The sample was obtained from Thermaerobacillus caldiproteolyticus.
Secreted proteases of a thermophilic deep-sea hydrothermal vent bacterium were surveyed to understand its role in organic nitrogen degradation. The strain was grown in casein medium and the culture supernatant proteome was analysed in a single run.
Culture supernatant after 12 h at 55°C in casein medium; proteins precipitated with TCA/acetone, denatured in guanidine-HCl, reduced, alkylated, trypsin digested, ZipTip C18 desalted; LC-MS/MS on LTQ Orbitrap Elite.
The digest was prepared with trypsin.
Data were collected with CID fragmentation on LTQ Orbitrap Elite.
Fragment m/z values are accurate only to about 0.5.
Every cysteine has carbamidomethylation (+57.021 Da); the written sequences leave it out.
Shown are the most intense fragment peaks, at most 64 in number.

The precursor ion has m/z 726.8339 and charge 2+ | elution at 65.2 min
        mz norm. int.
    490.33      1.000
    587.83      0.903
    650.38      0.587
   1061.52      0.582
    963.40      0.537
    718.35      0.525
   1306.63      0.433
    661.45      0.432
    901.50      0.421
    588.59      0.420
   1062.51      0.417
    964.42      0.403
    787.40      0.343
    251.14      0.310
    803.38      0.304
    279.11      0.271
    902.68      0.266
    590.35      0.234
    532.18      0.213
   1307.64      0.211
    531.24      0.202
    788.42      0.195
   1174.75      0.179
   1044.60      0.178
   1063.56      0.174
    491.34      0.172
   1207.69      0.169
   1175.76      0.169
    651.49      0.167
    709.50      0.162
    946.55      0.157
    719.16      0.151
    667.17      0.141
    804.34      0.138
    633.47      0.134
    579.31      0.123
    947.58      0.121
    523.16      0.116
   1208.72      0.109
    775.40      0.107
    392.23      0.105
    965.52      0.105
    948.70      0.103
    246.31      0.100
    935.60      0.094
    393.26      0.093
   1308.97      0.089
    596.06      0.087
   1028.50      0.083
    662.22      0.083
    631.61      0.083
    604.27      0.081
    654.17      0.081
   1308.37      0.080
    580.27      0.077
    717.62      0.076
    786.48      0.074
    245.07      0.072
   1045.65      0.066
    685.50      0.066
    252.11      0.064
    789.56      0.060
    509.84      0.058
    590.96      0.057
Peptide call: MFICNHCPFVK
ID confidence: 0.99
PTMs: only the fixed ones
Molecular formula: C65H97N17O15S3
Monoisotopic mass: 1451.6512 Da
Share of listed intensity explained: 63%
Bond coverage: 10 of 10
Protein's organism: Thermaerobacillus caldiproteolyticus
Observed mass: 1451.653 Da
Specificity: one end was not made by the enzyme
Order not shown by the fragments: none
Peak labels:
- y2, 246.31
- y3, 393.26
- y4, 490.33
- y5, 650.38
- y6, 787.40
- y7, 901.50
- y8, 1061.52
- y9²⁺, 587.83
- y10²⁺, 661.45
- b2, 279.11
- b3, 392.23
- b6, 803.38
- b7, 963.40
- b9²⁺, 604.27
- b10, 1306.63
- b6-NH3, 786.48
- a2, 251.14
- a6, 775.40
- y4 M+1, 491.34
- y5 M+1, 651.49
- y6 M+1, 788.42
- b6 M+1, 804.34
- y7 M+1, 902.68
- b7 M+1, 964.42
- y8 M+1, 1062.51
- b10 M+1, 1307.64